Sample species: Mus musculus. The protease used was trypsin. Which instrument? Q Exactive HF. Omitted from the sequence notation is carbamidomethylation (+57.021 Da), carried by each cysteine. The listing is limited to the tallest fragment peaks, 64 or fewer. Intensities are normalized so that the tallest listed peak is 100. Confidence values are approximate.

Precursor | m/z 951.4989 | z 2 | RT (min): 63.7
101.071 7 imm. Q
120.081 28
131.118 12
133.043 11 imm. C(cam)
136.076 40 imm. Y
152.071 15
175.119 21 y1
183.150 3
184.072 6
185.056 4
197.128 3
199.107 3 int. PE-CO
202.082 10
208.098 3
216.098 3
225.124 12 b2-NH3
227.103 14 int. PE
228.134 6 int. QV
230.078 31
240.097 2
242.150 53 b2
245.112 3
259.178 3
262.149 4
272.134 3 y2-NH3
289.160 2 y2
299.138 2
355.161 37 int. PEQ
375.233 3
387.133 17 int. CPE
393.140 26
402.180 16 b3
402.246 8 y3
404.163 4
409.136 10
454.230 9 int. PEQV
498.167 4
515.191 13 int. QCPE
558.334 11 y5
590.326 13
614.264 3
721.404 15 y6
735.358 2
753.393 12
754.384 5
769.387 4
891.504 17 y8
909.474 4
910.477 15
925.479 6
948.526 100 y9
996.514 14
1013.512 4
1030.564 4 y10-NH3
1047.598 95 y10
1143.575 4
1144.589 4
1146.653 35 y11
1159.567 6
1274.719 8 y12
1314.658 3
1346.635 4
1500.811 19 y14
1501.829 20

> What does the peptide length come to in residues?
17 residues.

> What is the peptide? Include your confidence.
* IQCPEQVVGGIYGVLNR	0.99